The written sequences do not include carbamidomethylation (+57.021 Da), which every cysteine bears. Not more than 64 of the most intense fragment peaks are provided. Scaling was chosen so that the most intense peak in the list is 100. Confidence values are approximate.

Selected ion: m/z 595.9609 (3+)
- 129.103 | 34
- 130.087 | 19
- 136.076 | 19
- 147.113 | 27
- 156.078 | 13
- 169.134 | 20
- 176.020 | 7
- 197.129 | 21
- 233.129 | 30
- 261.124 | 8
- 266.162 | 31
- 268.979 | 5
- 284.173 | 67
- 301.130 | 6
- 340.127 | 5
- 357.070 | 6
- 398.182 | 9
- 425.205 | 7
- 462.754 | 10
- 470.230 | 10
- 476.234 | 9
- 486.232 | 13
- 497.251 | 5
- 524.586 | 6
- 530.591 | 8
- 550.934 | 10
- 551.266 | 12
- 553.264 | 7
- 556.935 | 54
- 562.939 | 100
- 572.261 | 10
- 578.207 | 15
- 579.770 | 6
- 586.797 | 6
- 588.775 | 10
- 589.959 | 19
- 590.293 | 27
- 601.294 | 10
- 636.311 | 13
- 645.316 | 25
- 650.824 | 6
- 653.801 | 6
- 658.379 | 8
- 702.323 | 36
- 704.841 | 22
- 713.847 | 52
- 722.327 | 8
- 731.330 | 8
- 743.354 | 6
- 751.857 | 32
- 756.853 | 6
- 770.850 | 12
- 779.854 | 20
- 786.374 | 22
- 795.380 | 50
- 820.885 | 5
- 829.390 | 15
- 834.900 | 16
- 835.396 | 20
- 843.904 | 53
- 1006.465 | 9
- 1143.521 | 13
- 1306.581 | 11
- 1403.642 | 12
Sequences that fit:
1. VPYHIRQYQDSDHK, very high, 99%
Molecular formula: C79H116N24O24
Calculated mass: 1784.8594 Da
Stretches of unproven order: R6-Q9, S11-D12
Assigned peaks: 129.10 (y1-H2O) | 130.09 (y1-NH3) | 136.08 (immonium Y) | 147.11 (y1) | 169.13 (a2) | 197.13 (b2) | 233.13 (internal-PY-CO) | 261.12 (internal-PY) | 266.16 (y2-H2O) | 284.17 (y2) | 301.13 (y5++) | 340.13 (internal-SDH) | 398.18 (internal-PYH) | 476.23 (y11+++) | 486.23 (y4) | 497.25 (b4) | 530.59 (y12+++) | 562.94 (y13+++) | 579.77 (y9-H2O++) | 588.78 (y9++) | 589.96 (parent-H2O+++) | 590.29 (parent-H2O+++ isotope) | 636.31 (y10-H2O++) | 645.32 (y10++) | 650.82 (b10++) | 704.84 (y11-H2O++) | 713.85 (y11++) | 751.86 (b12++) | 786.37 (y12-H2O++) | 795.38 (y12++) | 834.90 (y13-H2O++) | 835.40 (y13-NH3++) | 843.90 (y13++)

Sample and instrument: Material from Mus musculus was analysed. Sample details: material: primary hepatocytes; genotype: liver-specific Cluh knockout. Protein cleavage by trypsin. Tandem mass spectra were obtained on Q Exactive by means of HCD fragmentation.